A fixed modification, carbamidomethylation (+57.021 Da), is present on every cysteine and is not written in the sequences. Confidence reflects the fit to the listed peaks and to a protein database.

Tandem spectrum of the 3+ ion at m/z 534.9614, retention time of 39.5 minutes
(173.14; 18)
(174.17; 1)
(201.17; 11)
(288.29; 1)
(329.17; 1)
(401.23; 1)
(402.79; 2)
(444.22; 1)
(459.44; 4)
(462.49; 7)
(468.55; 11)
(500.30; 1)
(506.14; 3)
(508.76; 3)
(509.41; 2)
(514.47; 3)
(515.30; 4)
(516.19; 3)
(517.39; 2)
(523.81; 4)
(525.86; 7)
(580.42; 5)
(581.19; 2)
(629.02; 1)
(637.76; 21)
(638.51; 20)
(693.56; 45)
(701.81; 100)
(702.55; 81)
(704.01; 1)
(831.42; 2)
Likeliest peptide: SLQDLQ[Deamidated]LTNNKISK
Certainty: more likely than not, 65%
Runners-up: SLQDLQLTNN[Deamidated]KISK (less likely, 15%); SLQDLQLTN[Deamidated]NKISK (less likely, 15%)
Too few site-determining ions to place the modification firmly.
Species: Mus musculus; Neutral mass: 1601.862 Da
Fragment annotation, assuming the first:
- a2, 173.14
- b2, 201.17
- y8++, 459.44
- y12+++, 468.55
- y13+++, 506.14
- y9++, 523.81
- y10++, 580.42
- y11++, 637.76
- y12++, 701.81

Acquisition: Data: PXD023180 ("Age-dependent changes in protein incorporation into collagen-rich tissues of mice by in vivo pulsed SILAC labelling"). Origin (species): Mus musculus. Sample details: treatment: pulsed SILAC heavy lysine diet. Proteolysis was carried out with trypsin. Fragmentation method: CID. Fragments were measured at unit resolution, so match them within 0.5 m/z.